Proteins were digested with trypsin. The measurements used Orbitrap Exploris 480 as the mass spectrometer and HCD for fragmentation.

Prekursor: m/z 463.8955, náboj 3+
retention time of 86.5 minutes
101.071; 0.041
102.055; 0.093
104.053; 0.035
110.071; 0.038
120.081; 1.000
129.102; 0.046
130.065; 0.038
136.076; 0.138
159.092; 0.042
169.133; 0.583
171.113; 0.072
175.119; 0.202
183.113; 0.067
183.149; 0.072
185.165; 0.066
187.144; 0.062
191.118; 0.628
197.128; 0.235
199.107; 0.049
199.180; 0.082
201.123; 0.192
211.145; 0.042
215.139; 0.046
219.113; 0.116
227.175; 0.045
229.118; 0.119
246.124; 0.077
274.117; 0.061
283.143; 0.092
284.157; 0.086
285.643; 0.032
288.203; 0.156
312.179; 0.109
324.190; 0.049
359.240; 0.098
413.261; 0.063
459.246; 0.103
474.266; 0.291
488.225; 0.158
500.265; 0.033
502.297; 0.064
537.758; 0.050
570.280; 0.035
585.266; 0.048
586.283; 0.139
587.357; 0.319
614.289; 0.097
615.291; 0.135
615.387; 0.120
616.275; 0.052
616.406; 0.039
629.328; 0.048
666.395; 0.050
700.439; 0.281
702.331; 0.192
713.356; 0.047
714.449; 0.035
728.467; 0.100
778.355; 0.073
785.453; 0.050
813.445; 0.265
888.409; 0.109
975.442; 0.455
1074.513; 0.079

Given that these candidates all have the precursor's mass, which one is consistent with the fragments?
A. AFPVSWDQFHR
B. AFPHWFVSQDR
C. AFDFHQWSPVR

Option A: AFPVSWDQFHR. Matched b and y ion counts: 11 for A, 5 for B and 3 for C.

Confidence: almost certain, 99%
Assigned peaks:
101.071	immonium Q
110.071	immonium H
120.081	immonium F
159.092	immonium W
169.133	int. PV-28
175.119	y1
191.118	a2
197.128	int. PV
219.113	b2
246.124	int. SW-28
274.117	int. SW
285.643	y4-17^2+
312.179	y2
459.246	y3
488.225	y7^2+
537.758	y8^2+
570.280	y4-17
585.266	int. PVSWD
586.283	y9^2+
702.331	y5
888.409	y6
975.442	y7
1074.513	y8